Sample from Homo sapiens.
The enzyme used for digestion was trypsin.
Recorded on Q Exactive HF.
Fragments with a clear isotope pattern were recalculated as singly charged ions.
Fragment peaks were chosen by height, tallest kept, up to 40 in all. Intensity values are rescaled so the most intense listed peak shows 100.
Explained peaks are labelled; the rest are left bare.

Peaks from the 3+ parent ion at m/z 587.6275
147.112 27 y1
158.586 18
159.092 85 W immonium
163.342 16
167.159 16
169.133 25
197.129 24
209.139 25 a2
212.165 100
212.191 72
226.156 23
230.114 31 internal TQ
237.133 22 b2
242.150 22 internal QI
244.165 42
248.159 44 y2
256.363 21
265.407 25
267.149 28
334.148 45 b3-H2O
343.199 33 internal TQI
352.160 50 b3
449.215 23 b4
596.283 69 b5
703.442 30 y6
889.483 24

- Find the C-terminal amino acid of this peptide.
  Lysine [K].

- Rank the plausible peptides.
  1) HVDPFM[Oxidation]EWTQIITK, 0.98

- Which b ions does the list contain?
  b2, b3, b4 and b5.

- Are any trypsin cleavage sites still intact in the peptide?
  No missed sites.

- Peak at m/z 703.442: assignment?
  The signal at m/z 703.442 corresponds to y6, namely the last 6 residues (TQIITK), charge 1+.